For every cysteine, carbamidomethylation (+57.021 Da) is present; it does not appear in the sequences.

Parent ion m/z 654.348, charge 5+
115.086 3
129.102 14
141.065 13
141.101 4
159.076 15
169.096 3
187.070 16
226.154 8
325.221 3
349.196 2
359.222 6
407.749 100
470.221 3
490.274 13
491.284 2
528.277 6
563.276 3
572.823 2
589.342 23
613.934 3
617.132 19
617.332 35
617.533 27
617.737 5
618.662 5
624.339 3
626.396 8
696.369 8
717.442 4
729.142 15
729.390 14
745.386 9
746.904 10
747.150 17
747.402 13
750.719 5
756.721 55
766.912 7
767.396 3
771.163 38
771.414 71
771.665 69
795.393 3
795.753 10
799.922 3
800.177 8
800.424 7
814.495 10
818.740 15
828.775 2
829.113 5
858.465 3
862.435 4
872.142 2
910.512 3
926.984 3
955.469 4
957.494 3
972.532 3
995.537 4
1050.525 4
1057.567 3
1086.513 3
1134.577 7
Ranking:
- ADPASVDKVLGQPHHELDSKTIDPKVAFPR, probability 0.90
Modified residues: none
Molecular formula: C145H231N41O45
Intensity explained: 41%
Bond coverage: 10 of 29
Source protein: RNA-binding protein Musashi homolog 2 (MSI2, Q96DH6)
Taxon: Homo sapiens
Measured neutral mass: 3266.704 Da
Order not fixed by the main ion series: A1-D2, P3-K8, L10-Q12, P13-H15, E16-D18, S19-D23, A27-R30
Identified fragments: 159.076 -> a2, 187.070 -> b2, 325.221 -> int(PKV), 359.222 -> y6^2, 407.749 -> y7^2, 470.221 -> int(PASVD), 490.274 -> y4, 589.342 -> y5, 617.132 -> y28^5, 617.332 -> y28^5+i, 617.533 -> y28^5+2i, 617.737 -> y28^5+3i, 696.369 -> y18^3, 717.442 -> y6, 795.753 -> y21^3, 814.495 -> y7, 818.740 -> b23^3, 828.775 -> y22^3, 829.113 -> y22^3+i, 858.465 -> y15^2, 955.469 -> b18^2

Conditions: Species: Homo sapiens. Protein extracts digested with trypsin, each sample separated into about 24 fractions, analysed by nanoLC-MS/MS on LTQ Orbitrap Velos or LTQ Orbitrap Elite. The experiment used HCD for fragmentation.